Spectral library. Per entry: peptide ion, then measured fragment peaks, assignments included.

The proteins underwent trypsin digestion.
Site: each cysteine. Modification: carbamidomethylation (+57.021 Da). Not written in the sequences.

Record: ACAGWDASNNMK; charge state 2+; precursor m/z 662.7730
1. 581.320	100
2. 232.075	100 (b2)
3. 129.102	84 (y1-18)
4. 779.333	71 (y7)
5. 418.265	70
6. 1093.472	69 (y10)
7. 1022.436	66 (y9)
8. 346.178	62
9. 212.103	60
10. 204.082	59 (a2)
11. 1161.634	53
12. 317.218	51
13. 147.113	50 (y1)
14. 215.048	44
15. 126.055	42
16. 204.134	42
17. 171.112	35
18. 867.914	34
19. 328.169	31
20. 530.798	30
21. 110.071	30
22. 471.267	29
23. 958.570	27
24. 185.165	26
25. 251.150	26
26. 136.076	26
27. 850.448	25
28. 175.119	24
29. 173.128	23
30. 441.254	22
31. 593.275	22 (y5)
32. 201.123	22
33. 965.422	22 (y8)
34. 186.123	21
35. 956.438	21
36. 138.055	21
37. 199.108	21
38. 289.095	19 (internal CAG)
39. 303.112	19 (b3)
40. 245.131	19
Conf.: 0.99

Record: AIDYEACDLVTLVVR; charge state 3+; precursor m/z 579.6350
1. 587.389	100 (y5)
2. 686.457	40 (y6)
3. 157.134	37 (a2)
4. 373.256	32 (y3)
5. 201.124	26 (internal VT)
6. 486.340	24 (y4)
7. 938.354	17 (b8)
8. 175.119	16 (y1)
9. 300.156	15 (b3)
10. 185.129	15 (b2)
11. 251.103	14 (internal DY-28)
12. 187.145	12 (internal TL-28)
13. 136.076	12 (immonium Y)
14. 592.263	11 (b5)
15. 120.081	10
16. 914.571	10 (y8)
17. 274.188	10 (y2)
18. 279.098	9 (internal DY)
19. 479.177	9 (internal DYEA)
20. 229.119	9 (internal ID)
21. 408.142	8 (internal DYE)
22. 799.543	8 (y7)
23. 215.139	7 (internal TL)
24. 663.302	7 (b6)
25. 1074.604	7 (y9)
26. 129.103	6
27. 276.065	6 (internal CD)
28. 185.165	6
29. 147.113	6
30. 470.334	6
31. 347.102	5 (internal ACD)
32. 1145.635	5 (y10)
33. 697.341	5
34. 699.444	5
35. 1051.442	5 (b9)
36. 257.161	5 (y2-17)
37. 301.140	5
38. 183.149	5
39. 211.145	5
40. 199.181	5
Conf.: 0.99

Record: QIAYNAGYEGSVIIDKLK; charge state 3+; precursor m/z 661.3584
1. 972.609	100 (y9)
2. 729.487	81 (y6)
3. 214.155	76 (a2)
4. 616.404	64 (y5)
5. 197.129	56
6. 1101.652	51 (y10)
7. 700.340	48 (b7-18)
8. 503.319	42 (y4)
9. 388.293	34 (y3)
10. 207.113	31
11. 696.890	28 (y13(2+))
12. 863.405	28 (b8-18)
13. 828.559	27 (y7)
14. 870.961	27 (y16(2+))
15. 1321.736	26 (y12)
16. 349.151	25 (internal AYN)
17. 915.587	25 (y8)
18. 754.414	24 (y14(2+) 13C)
19. 753.917	23 (y14(2+))
20. 835.428	21
21. 278.114	20 (internal YN)
22. 1136.500	19 (b11-18)
23. 572.281	18 (b5-18)
24. 244.130	18 (internal DK)
25. 196.144	17
26. 193.098	17
27. 470.299	17 (internal IIDK)
28. 357.214	17 (internal IDK)
29. 186.087	16 (internal NA)
30. 644.310	16 (b6-17)
31. 260.195	16 (y2)
32. 242.150	15 (b2)
33. 147.113	15 (y1)
34. 293.114	15 (internal YE)
35. 137.079	14
36. 699.412	14
37. 718.352	13 (b7)
38. 643.317	13 (b6-18)
39. 632.859	13 (y11(2+))
40. 835.941	13
Conf.: 0.99